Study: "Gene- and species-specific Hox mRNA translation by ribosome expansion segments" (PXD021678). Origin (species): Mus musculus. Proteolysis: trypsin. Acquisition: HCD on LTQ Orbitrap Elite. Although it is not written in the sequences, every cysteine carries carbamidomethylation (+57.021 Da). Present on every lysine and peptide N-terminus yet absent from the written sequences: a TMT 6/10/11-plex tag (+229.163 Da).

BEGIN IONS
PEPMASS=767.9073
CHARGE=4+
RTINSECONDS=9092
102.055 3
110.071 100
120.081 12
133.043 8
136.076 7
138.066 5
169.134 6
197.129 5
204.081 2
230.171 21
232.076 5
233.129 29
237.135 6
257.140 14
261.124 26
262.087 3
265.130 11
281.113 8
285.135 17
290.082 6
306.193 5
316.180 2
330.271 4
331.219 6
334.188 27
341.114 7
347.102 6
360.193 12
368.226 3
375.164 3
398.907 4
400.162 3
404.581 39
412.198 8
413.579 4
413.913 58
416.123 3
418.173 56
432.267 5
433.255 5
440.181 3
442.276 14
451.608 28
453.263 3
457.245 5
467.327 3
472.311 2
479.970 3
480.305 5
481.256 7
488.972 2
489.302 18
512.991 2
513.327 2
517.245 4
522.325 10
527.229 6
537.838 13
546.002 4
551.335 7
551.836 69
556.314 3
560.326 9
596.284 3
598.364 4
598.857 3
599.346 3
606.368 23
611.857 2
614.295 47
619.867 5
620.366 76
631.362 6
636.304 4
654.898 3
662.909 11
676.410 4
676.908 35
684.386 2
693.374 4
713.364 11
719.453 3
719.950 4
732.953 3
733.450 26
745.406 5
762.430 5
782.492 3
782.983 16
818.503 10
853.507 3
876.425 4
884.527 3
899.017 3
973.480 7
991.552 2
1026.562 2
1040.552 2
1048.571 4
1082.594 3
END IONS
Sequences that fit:
* TTQANKHIIVACEGNPYVPVHFD 99%
Error: +1.5 ppm; Cleavages seen: 20 of 22; Protein match: Ribonuclease pancreatic (RNASE1, P61823); Position in protein: 125-147; Protein's organism: Bos taurus; Measured neutral mass: 3067.600 Da; Peptide ends: one end was not made by the enzyme; Order not shown by the fragments: E13-G14, F22-D23
Peaks accounted for: y(2) at 281.113; y(3) at 418.173; y(4) at 517.245; y(5) at 614.295; y(6) at 713.364; y(7) at 876.425; y(8) at 973.480; b(1) at 331.219; b(2) at 432.267; b(3) at 560.326; b(4) at 631.362; b(5) at 745.406; b(6)++ at 551.836; b(7)++ at 620.366; b(7)+++ at 413.913; b(8)++ at 676.908; b(8)+++ at 451.608; b(9)++ at 733.450; b(9)+++ at 489.302; b(10)++ at 782.983; b(10)+++ at 522.325; b(11)++ at 818.503; b(11)+++ at 546.002; b(12)+++ at 599.346; b(14)++ at 991.552; b(15)++ at 1048.571; y(3)-H2O at 400.162; y(5)-H2O at 596.284; b(7)-NH3++ at 611.857; int(VP-CO) at 169.134; int(VP) at 197.129; int(AC-CO) at 204.081; int(AC) at 232.076; int(PY-CO) at 233.129; int(VH) at 237.135; int(HF-CO) at 257.140; int(PY) at 261.124; int(CE-CO) at 262.087; int(HF) at 285.135; int(CE) at 290.082; int(PVH) at 334.188; int(CEG) at 347.102; int(PYV) at 360.193; int(NPY) at 375.164; int(VPVH) at 433.255; int(PYVP) at 457.245; int(NK) at 472.311; int(PVHF) at 481.256; int(PYVPV) at 556.314; int(PYVPVH) at 693.374; imm E at 102.055; imm H at 110.071; imm F at 120.081; imm C(cam) at 133.043; imm Y at 136.076; tag ion at 230.171